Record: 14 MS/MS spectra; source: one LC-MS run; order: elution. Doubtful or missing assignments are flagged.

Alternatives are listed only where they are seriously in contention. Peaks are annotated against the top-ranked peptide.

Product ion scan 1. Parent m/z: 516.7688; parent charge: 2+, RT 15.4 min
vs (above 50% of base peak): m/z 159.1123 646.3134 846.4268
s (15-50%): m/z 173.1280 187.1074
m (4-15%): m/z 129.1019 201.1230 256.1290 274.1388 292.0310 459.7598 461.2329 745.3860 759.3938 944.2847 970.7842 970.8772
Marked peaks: 129.1019 y1-H2O, 159.1123 a2, 173.1280 int. SL-CO, 187.1074 b2, 201.1230 int. SL, 256.1290 b3-H2O, 274.1388 b3, 461.2329 y4, 646.3134 y6, 759.3938 y7, 846.4268 y8
First choice: SVSLGQGQEK (0.90)
Error: -1.6 ppm
Backbone bonds with an ion: 4 of 9

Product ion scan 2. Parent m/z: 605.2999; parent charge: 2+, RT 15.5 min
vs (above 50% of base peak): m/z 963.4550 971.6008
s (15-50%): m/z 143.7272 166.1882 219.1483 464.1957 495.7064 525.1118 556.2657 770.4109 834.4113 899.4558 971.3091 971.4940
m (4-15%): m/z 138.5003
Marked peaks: 219.1483 a2, 770.4109 y7-CH4SO, 834.4113 y7, 899.4558 y8-CH4SO, 963.4550 y8
First choice: VFEGERPM(ox)TK (0.60); alternatively something unlisted (0.40)

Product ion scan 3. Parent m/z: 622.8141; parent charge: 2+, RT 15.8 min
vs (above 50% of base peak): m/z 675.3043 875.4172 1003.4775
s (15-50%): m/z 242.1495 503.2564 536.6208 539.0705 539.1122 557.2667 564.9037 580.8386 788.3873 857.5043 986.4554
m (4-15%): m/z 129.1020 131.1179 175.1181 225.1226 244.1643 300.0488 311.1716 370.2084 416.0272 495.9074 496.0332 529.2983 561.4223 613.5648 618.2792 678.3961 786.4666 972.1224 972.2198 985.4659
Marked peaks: 175.1181 y1, 225.1226 b2-NH3, 242.1495 b2, 370.2084 b3, 503.2564 y4, 557.2667 y10-H2O^2+, 618.2792 y5, 675.3043 y6, 788.3873 y7, 875.4172 y8, 985.4659 y9-H2O, 986.4554 y9-NH3, 1003.4775 y9
First choice: IQQSLGDQAER (0.99)
Error: -1.6 ppm
Backbone bonds with an ion: 7 of 10

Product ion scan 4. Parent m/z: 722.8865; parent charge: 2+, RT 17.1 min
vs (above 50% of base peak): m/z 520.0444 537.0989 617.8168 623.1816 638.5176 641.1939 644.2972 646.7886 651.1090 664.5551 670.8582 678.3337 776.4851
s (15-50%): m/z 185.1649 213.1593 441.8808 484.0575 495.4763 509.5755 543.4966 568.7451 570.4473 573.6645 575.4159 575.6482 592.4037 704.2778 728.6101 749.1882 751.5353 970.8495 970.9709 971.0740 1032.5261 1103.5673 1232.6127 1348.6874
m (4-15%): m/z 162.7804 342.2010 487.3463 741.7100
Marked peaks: 185.1649 a2, 213.1593 b2, 342.2010 b3, 1032.5261 y9, 1103.5673 y10, 1232.6127 y11
First choice: VLEATNEAKDNLK (0.90)
Error: +1.1 ppm
Backbone bonds with an ion: 3 of 12

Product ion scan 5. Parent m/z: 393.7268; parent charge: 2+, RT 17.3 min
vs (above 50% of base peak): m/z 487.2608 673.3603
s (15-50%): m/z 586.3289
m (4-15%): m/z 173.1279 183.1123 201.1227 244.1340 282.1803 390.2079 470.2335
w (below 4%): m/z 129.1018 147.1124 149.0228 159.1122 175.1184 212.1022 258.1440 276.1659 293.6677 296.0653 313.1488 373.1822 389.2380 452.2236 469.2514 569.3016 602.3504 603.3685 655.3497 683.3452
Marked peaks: 173.1279 a2, 175.1184 y1, 183.1123 b2-H2O, 201.1227 b2, 212.1022 int. PN, 244.1340 y4^2+, 276.1659 y2, 282.1803 b3-H2O, 293.6677 y5^2+, 313.1488 int. PNT, 373.1822 y3-NH3, 390.2079 y3, 469.2514 y4-H2O, 470.2335 y4-NH3, 487.2608 y4, 569.3016 y5-NH3, 586.3289 y5, 655.3497 y6-H2O, 673.3603 y6
First choice: ISVPNTR (0.99)
Error: -0.6 ppm
Backbone bonds with an ion: 6 of 6

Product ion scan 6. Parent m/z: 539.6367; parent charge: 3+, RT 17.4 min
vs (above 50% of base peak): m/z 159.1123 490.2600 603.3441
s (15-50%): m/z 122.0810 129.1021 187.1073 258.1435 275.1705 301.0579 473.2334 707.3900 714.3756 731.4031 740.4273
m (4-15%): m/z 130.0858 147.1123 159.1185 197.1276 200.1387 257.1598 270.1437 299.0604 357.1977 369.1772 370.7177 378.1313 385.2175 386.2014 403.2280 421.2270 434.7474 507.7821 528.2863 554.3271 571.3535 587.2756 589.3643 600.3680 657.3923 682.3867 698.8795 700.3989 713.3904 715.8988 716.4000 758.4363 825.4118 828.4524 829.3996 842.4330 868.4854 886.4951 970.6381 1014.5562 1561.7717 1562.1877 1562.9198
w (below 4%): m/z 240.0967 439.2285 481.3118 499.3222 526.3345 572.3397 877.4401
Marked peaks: 129.1021 y1-H2O, 130.0858 y1-NH3, 147.1123 y1, 159.1123 a2, 187.1073 b2, 200.1387 int. AK, 257.1598 y2-H2O, 258.1435 b3, 275.1705 y2, 357.1977 y6-H2O^2+, 370.7177 b8-H2O^2+, 385.2175 y3-H2O, 386.2014 y3-NH3, 403.2280 y3, 421.2270 y7-H2O^2+, 434.7474 b9-H2O^2+, 473.2334 y4-NH3, 481.3118 b5-H2O, 490.2600 y4, 499.3222 b5, 507.7821 b10^2+, 600.3680 b6, 603.3441 y5, 657.3923 b7, 707.3900 y13-NH3^2+, 713.3904 y6-H2O, 714.3756 y6-NH3, 715.8988 y13^2+, 716.4000 y13^2+ iso1, 731.4031 y6, 740.4273 b8-H2O, 758.4363 b8, 842.4330 y7-NH3, 868.4854 b9-H2O, 886.4951 b9, 1014.5562 b10
First choice: SVAKLTGTQQLSQQK (0.99)
Error: -0.7 ppm
Backbone bonds with an ion: 12 of 14

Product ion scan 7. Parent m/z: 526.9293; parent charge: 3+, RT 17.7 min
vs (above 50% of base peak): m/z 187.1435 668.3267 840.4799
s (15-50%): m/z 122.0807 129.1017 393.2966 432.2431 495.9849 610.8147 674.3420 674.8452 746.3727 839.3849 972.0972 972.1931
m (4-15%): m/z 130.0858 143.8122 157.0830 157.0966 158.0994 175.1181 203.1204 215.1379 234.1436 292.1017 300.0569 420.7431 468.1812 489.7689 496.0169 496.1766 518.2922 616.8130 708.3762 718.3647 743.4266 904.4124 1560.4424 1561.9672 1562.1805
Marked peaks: 129.1017 y1-H2O, 130.0858 y1-NH3, 234.1436 y2, 420.7431 y8^2+, 432.2431 y4, 610.8147 y12^2+, 668.3267 y13^2+, 743.4266 y7, 746.3727 y15^2+, 840.4799 y8
First choice: SGVDAGDHPPITPTSK (0.90)
Error: -1.6 ppm
Backbone bonds with an ion: 7 of 15

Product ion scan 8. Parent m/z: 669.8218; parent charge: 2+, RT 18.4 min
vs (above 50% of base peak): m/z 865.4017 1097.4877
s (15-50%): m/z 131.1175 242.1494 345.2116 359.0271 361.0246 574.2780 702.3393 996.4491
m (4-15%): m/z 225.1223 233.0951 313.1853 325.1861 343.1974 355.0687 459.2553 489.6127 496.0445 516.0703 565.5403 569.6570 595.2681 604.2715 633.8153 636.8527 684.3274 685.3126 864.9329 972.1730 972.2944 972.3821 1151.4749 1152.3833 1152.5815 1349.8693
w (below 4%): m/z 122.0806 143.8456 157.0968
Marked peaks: 225.1223 b2-NH3, 233.0951 int. TM, 242.1494 b2, 325.1861 b3-H2O, 343.1974 b3, 345.2116 y3, 459.2553 y4, 574.2780 y5, 604.2715 y10-H2O^2+, 684.3274 y6-H2O, 685.3126 y6-NH3, 702.3393 y6, 865.4017 y7, 996.4491 y8, 1097.4877 y9
First choice: LQTMYQDNPTK (0.99)
Error: +0.4 ppm
Backbone bonds with an ion: 7 of 10

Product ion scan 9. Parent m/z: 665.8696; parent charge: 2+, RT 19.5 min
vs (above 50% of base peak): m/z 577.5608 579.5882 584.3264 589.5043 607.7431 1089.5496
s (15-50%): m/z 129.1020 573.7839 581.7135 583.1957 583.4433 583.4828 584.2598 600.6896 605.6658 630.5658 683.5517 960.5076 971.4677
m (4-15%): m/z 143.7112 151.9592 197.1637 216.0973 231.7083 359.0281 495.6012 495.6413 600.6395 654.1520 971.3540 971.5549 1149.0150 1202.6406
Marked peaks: 960.5076 y8, 1089.5496 y9, 1202.6406 y10
First choice: KIENTETNILR (0.90)
Error: -0.4 ppm
Backbone bonds with an ion: 3 of 10

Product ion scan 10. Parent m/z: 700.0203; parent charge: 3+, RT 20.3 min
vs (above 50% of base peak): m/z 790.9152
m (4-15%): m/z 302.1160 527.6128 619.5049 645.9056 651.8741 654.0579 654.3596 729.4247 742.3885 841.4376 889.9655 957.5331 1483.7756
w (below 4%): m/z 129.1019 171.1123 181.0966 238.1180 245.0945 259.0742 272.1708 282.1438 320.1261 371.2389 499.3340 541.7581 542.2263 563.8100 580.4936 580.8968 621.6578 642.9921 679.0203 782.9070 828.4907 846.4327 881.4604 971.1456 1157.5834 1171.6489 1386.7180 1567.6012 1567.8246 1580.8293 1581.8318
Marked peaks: 245.0945 int. M(ox)P, 272.1708 y2, 282.1438 int. PPS, 302.1160 b3-H2O, 320.1261 b3, 371.2389 y3, 499.3340 y4, 729.4247 y6, 742.3885 y13^2+, 790.9152 y14^2+, 828.4907 y7, 841.4376 y15^2+, 889.9655 y16^2+, 957.5331 y8, 1386.7180 y12, 1483.7756 y13, 1580.8293 y14
First choice: ATM(ox)PTPPSENVEVTEKVPR (0.99)
Error: -1.0 ppm
Backbone bonds with an ion: 11 of 18

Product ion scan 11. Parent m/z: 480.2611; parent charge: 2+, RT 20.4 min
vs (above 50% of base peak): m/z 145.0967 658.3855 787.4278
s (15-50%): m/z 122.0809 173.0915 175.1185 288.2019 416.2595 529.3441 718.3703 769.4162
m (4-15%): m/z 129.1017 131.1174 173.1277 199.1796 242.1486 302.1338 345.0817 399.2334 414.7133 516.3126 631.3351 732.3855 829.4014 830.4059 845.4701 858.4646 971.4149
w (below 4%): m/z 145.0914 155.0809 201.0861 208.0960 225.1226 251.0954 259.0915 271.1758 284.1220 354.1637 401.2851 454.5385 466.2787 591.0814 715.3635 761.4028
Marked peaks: 145.0967 a2, 155.0809 b2-H2O, 173.0915 b2, 175.1185 y1, 201.0861 int. AE, 242.1486 int. LQ, 259.0915 int. EE, 271.1758 y2-NH3, 284.1220 b3-H2O, 288.2019 y2, 302.1338 b3, 399.2334 y3-NH3, 416.2595 y3, 529.3441 y4, 658.3855 y5, 769.4162 y6-H2O, 787.4278 y6, 858.4646 y7
First choice: TAEELQLR (0.99)
Error: -0.7 ppm
Backbone bonds with an ion: 7 of 7

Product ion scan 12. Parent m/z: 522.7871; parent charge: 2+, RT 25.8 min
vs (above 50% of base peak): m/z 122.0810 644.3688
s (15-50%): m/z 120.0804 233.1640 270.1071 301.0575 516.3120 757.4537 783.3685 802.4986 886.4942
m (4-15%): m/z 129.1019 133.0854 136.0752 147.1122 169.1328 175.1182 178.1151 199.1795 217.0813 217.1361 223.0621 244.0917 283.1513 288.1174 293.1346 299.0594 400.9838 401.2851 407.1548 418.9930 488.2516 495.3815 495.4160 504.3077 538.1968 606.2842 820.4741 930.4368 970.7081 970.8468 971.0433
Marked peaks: 175.1182 y1, 270.1071 b3-H2O, 288.1174 b3, 401.2851 y3, 516.3120 y4, 644.3688 y5, 757.4537 y6, 886.4942 y7
First choice: ASELQDIIR (0.99)
Error: -1.4 ppm
Backbone bonds with an ion: 6 of 8

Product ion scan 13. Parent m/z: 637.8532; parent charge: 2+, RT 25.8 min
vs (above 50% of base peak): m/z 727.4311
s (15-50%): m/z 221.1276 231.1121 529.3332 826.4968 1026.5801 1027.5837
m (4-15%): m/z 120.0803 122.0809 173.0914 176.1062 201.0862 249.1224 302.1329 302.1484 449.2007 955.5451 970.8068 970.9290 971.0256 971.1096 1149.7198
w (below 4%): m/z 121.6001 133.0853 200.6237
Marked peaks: 120.0803 imm(F), 173.0914 int. TA, 201.0862 int. AE, 221.1276 a2, 231.1121 b2-H2O, 249.1224 b2, 302.1329 int. TAE, 302.1484 b3-H2O, 449.2007 b4, 529.3332 y5, 727.4311 y7, 826.4968 y8, 955.5451 y9, 1026.5801 y10, 1027.5837 y10 iso1
First choice: FTAEVPTPTLAK (0.90)
Error: +0.0 ppm
Backbone bonds with an ion: 5 of 11

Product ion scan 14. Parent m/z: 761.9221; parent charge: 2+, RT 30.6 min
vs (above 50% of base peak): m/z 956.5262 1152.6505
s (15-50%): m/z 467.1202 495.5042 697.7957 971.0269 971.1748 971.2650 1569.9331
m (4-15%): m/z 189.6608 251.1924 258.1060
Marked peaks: 258.1060 b3, 956.5262 y9, 1152.6505 y11
First choice: AGELPVPAAFNAPIR (0.60); alternatively something unlisted (0.40)

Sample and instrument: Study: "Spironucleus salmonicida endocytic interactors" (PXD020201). This sample is of Spironucleus salmonicida origin. Conditions of this sample: extract: native anti-HA co-immunoprecipitation eluate. For digestion, trypsin was used. Instrument for these spectra: Orbitrap Fusion Lumos.